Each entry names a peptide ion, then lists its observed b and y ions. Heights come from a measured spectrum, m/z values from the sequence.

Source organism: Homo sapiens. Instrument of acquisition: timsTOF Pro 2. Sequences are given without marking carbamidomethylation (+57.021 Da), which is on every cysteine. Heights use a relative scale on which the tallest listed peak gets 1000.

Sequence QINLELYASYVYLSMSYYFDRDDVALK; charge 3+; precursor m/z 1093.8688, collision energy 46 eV
> 356.193 <533> (b3)
> 430.302 <120> (y4)
> 469.277 <478> (b4)
> 539.780 <337> (y9++)
> 598.320 <120> (b5)
> 711.404 <228> (b6)
> 816.457 <130> (y7)
> 1043.004 <130> (y17++)
> 1124.535 <109> (y18++)
> 1168.051 <533> (y19++)
> 1203.570 <304> (y20++)
> 1285.101 <663> (y21++)
> 1341.643 <522> (y22++)
> 1406.165 <1000> (y23++)
> 1510.705 <359> (b25++)
> 1519.728 <228> (y25++)

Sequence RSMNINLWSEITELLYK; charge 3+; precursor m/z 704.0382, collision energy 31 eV
> 310.176 <603> (y2)
> 415.221 <289> (b7++)
> 423.260 <120> (y3)
> 489.224 <650> (b4)
> 508.261 <120> (b8++)
> 536.344 <120> (y4)
> 551.777 <506> (b9++)
> 602.308 <723> (b5)
> 616.298 <506> (b10++)
> 641.340 <626> (y10++)
> 665.387 <374> (y5)
> 716.351 <807> (b6)
> 723.364 <349> (b12++)
> 766.435 <614> (y6)
> 787.885 <578> (b13++)
> 829.435 <603> (b7)
> 879.519 <494> (y7)
> 982.501 <313> (b16++)
> 1008.561 <253> (y8)
> 1015.514 <289> (b8)
> 1095.593 <1000> (y9)
> 1231.589 <301> (b10)
> 1281.672 <542> (y10)

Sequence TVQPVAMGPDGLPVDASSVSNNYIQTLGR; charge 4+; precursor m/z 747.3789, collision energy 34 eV
> 446.272 <270> (y4)
> 862.434 <787> (y16++)
> 881.455 <629> (b9)
> 910.961 <1000> (y17++)
> 964.521 <629> (y8)
> 1102.053 <247> (y21++)
> 1166.587 <259> (b12)
> 1281.137 <405> (y25++)

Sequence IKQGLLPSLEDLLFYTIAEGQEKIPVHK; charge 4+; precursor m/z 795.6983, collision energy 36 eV
> 284.172 <358> (y2)
> 370.245 <972> (b3)
> 427.266 <443> (b4)
> 480.293 <1000> (y4)
> 518.301 <255> (y9++)
> 540.327 <255> (b10++)
> 540.350 <585> (b5)
> 582.822 <509> (y10++)
> 593.377 <94> (y5)
> 597.840 <717> (b11++)
> 618.341 <490> (y11++)
> 653.434 <576> (b6)
> 654.382 <547> (b12++)
> 674.883 <660> (y12++)
> 721.472 <358> (y6)
> 725.407 <443> (y13++)
> 750.487 <415> (b7)
> 806.938 <396> (y14++)
> 837.519 <94> (b8)
> 850.515 <198> (y7)
> 880.473 <415> (y15++)
> 916.514 <236> (b16++)
> 937.015 <274> (y16++)
> 973.056 <321> (b17++)
> 1008.574 <453> (b18++)
> 1035.595 <123> (y9)
> 1051.070 <623> (y18++)
> 1079.646 <472> (b10)
> 1115.591 <245> (y19++)
> 1165.636 <425> (b21++)
> 1194.673 <217> (b11)
> 1215.649 <104> (y21++)
> 1235.674 <113> (y11)
> 1264.176 <255> (y22++)
> 1307.757 <198> (b12)
> 1420.841 <490> (b13)

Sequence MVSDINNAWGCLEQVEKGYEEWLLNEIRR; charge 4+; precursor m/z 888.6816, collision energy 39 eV
> 400.741 <338> (y6++)
> 433.175 <1000> (b4)
> 457.283 <408> (y7++)
> 546.259 <662> (b5)
> 687.390 <761> (y5)
> 760.896 <690> (y11++)
> 789.407 <718> (y12++)
> 845.382 <155> (b8)
> 853.455 <648> (y13++)
> 917.976 <578> (y14++)
> 967.510 <465> (y15++)
> 1031.539 <718> (y16++)
> 1096.061 <324> (y17++)
> 1152.603 <296> (y18++)
> 1228.680 <169> (y9)
> 1232.618 <155> (y19++)
> 1261.129 <578> (y20++)
> 1354.168 <591> (y21++)
> 1389.687 <352> (y22++)
> 1446.708 <563> (y23++)
> 1577.807 <493> (y12)

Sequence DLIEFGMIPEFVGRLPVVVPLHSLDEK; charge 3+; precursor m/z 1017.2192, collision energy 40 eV
> 229.118 <604> (b2)
> 276.155 <509> (y2)
> 342.202 <431> (b3)
> 421.224 <491> (y7++)
> 469.751 <586> (y8++)
> 471.245 <1000> (b4)
> 618.313 <457> (b5)
> 666.880 <95> (y12++)
> 675.335 <474> (b6)
> 723.422 <474> (y13++)
> 801.472 <224> (y14++)
> 802.911 <112> (b14++)
> 806.375 <543> (b7)
> 829.983 <198> (y15++)
> 859.453 <405> (b15++)
> 879.517 <698> (y16++)
> 919.459 <267> (b8)
> 938.494 <95> (y8)
> 953.051 <310> (y17++)
> 1016.512 <86> (b9)
> 1017.573 <595> (y18++)
> 1037.563 <336> (y9)
> 1066.099 <612> (y19++)
> 1122.641 <198> (y20++)
> 1161.650 <103> (b21++)
> 1188.161 <845> (y21++)
> 1216.672 <431> (y22++)
> 1290.206 <414> (y23++)
> 1332.752 <250> (y12)
> 1354.728 <216> (y24++)

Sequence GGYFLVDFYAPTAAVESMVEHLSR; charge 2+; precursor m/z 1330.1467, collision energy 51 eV
> 278.114 <393> (b3)
> 375.235 <447> (y3)
> 425.182 <696> (b4)
> 637.334 <786> (b6)
> 641.337 <500> (y5)
> 752.361 <1000> (b7)
> 871.445 <428> (y7)
> 899.430 <196> (b8)
> 1062.493 <179> (b9)
> 1133.530 <214> (b10)
> 1331.631 <428> (b12)
> 1526.763 <357> (y14)
> 1597.800 <732> (y15)